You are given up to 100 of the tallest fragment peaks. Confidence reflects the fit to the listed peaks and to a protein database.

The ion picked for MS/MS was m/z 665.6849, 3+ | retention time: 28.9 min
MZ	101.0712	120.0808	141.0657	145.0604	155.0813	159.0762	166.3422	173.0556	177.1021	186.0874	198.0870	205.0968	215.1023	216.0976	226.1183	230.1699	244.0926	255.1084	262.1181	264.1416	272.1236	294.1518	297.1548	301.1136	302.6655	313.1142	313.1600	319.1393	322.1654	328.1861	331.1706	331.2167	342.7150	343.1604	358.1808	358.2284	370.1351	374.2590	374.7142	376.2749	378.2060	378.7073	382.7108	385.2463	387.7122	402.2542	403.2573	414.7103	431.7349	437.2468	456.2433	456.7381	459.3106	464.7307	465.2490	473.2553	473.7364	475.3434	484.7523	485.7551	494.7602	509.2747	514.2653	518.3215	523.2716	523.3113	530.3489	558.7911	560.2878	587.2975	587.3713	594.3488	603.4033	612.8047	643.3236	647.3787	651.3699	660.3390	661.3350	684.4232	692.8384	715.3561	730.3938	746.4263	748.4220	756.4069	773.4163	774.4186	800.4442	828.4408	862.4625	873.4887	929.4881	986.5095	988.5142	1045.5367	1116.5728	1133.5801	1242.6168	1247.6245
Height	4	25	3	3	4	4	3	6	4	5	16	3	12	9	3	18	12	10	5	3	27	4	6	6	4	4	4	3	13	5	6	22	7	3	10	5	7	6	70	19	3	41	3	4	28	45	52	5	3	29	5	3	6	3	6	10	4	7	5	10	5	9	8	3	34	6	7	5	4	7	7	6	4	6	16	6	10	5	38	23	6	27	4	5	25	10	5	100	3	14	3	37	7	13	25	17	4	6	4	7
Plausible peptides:
  [TMT6plex]-QDNQITGFNPGAM[Oxidation]K[TMT6plex] - very strong, 99%
Mass error: +1.6 ppm; Backbone bonds with an ion: 13 of 13; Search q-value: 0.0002; From protein: Carbohydrate kinase family protein (DQK91_09390, A0A6P1ZHZ5); Residues: 109-122; Species: Oceanidesulfovibrio marinus
Annotated peaks: 376.2749 (y1), 523.3113 (y2), 594.3488 (y3), 651.3699 (y4), 748.4220 (y5), 374.7142 (y5^2+), 862.4625 (y6), 431.7349 (y6^2+), 358.2284 (b1), 473.2553 (b2), 587.2975 (b3), 715.3561 (b4), 828.4408 (b5), 929.4881 (b6), 986.5095 (b7), 1133.5801 (b8), 1247.6245 (b9), 459.3106 (y2-CH4SO), 530.3489 (y3-CH4SO), 587.3713 (y4-CH4SO), 684.4232 (y5-CH4SO), 342.7150 (y5-CH4SO^2+), 800.4442 (a5), 226.1183 (int(PGA)), 319.1393 (int(GFN)), 101.0712 (immonium Q), 120.0808 (immonium F), 230.1699 (tag ion)

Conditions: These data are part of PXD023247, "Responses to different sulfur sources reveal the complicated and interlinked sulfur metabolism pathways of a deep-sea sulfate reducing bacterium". This one is from Oceanidesulfovibrio marinus. Experimental condition: run type: fraction series; strain: CS1; material: cells. Enzyme: trypsin. Acquired on Q Exactive Plus with HCD.